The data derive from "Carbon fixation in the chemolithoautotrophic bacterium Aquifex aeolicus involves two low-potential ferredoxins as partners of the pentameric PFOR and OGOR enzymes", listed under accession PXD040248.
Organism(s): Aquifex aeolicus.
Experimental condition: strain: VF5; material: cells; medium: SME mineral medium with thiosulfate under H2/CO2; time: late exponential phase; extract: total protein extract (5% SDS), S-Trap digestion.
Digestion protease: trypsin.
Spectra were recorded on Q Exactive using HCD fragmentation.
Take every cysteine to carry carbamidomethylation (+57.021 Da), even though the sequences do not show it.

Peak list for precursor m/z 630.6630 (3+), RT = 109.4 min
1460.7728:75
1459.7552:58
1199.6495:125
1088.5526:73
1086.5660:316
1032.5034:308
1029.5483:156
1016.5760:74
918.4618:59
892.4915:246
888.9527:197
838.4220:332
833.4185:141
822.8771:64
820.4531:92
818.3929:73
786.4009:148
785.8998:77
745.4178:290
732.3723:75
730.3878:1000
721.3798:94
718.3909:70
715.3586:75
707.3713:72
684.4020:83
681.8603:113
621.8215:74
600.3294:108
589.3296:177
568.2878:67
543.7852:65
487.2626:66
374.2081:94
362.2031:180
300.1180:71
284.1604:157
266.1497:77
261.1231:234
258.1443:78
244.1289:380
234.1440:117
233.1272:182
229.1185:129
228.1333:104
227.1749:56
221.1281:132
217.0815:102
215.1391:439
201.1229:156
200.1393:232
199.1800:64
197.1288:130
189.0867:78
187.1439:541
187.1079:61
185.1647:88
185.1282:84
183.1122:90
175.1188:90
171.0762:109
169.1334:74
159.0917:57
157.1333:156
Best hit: ITSEPYLGHFGVGGIGASK (confidence 0.99)
PTMs: none; Molecular formula: C86H132N22O26; Mass error: -0.6 ppm; Matched intensity: 65%; Backbone bonds with an ion: 12 of 18; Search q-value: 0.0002; Protein: Sulfide-quinone reductase (sqr, O67931); Position in protein: 185-203; Species: Aquifex aeolicus; Cleavage: one end was not made by the enzyme; Stretches of unproven order: S3-E4, G11-V12, G13-I15, G16-A17, S18-K19
Labelled peaks:
1460.7728:75 unassigned
1459.7552:58 y15
1199.6495:125 y13
1088.5526:73 unassigned
1086.5660:316 y12
1032.5034:308 unassigned
1029.5483:156 y11
1016.5760:74 unassigned
918.4618:59 unassigned
892.4915:246 y10
888.9527:197 y18++
838.4220:332 y17++
833.4185:141 unassigned
822.8771:64 unassigned
820.4531:92 unassigned
818.3929:73 unassigned
786.4009:148 b7-H2O
785.8998:77 y16-H2O++
745.4178:290 y9
732.3723:75 unassigned
730.3878:1000 y15++
721.3798:94 y15-H2O++
718.3909:70 unassigned
715.3586:75 internal PYLGHF
707.3713:72 unassigned
684.4020:83 unassigned
681.8603:113 y14++
621.8215:74 unassigned
600.3294:108 y13++
589.3296:177 y7
568.2878:67 internal PYLGH
543.7852:65 y12++
487.2626:66 unassigned
374.2081:94 internal PYL
362.2031:180 y4
300.1180:71 unassigned
284.1604:157 b3-H2O
266.1497:77 unassigned
261.1231:234 internal PY
258.1443:78 y6-NH3++
244.1289:380 unassigned
234.1440:117 y2
233.1272:182 internal PY-CO
229.1185:129 unassigned
228.1333:104 internal GGI
227.1749:56 unassigned
221.1281:132 unassigned
217.0815:102 internal SE
215.1391:439 b2
201.1229:156 unassigned
200.1393:232 unassigned
199.1800:64 unassigned
197.1288:130 b2-H2O
189.0867:78 internal TS
187.1439:541 a2
187.1079:61 unassigned
185.1647:88 unassigned
185.1282:84 unassigned
183.1122:90 unassigned
175.1188:90 unassigned
171.0762:109 internal TS-H2O
169.1334:74 unassigned
159.0917:57 unassigned
157.1333:156 unassigned